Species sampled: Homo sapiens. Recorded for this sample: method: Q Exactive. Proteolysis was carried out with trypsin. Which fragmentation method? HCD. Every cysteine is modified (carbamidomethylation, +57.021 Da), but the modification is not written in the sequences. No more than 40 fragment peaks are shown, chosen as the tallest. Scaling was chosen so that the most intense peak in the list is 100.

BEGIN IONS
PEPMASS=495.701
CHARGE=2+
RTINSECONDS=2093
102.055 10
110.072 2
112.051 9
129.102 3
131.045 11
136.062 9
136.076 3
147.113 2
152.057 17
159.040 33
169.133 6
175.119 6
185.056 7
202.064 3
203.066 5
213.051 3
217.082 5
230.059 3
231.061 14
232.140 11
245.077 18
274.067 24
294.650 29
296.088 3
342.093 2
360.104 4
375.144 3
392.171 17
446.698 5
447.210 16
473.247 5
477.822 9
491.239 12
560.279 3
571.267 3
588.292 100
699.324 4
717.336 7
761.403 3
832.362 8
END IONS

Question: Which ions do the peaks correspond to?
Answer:
- y5, 588.29
- b1, 159.04
- y5++, 294.65
- b2, 274.07
- int DE, 245.08
- y3, 392.17
- y4, 491.24
- a1, 131.05
- y2, 232.14
- immonium E, 102.06
- y7, 832.36
- y6, 717.34
- y1, 175.12
- int DE-CO, 217.08
- y6-H2O, 699.32
- y3-NH3, 375.14
- y5-NH3, 571.27

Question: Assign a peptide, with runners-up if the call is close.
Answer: (+43.01)-DDEPVCGR
How sure: 0.99
Also possible: nothing close

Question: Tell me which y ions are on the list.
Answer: y1, y2, y3, y4, y5, y6 and y7.

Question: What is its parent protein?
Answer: Adipocyte plasma membrane-associated protein (APMAP, Q9HDC9), residues 144 to 151.

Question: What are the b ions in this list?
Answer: b1 and b2.